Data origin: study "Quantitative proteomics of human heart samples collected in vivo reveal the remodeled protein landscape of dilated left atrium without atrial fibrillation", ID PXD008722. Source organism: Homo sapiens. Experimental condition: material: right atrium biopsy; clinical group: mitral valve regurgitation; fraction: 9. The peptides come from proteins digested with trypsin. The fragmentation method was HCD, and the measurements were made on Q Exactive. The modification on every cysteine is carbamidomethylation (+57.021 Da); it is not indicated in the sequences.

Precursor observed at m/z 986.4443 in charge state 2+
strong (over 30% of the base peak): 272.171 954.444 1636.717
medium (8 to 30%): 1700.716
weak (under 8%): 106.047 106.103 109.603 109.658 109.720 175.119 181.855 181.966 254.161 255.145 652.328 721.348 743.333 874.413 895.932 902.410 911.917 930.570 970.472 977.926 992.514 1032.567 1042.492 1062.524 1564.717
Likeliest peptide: IREM(ox)CNCPPLSNPDPR
Estimated confidence: weak
Measured neutral mass: 1970.874 Da
What each peak is:
175.12 → y1
254.16 → y2-H2O
255.15 → y2-NH3
272.17 → y2
954.44 → prec-CH4SO++
977.93 → prec-NH3++
992.51 → y9
1636.72 → b14-CH4SO
1700.72 → b14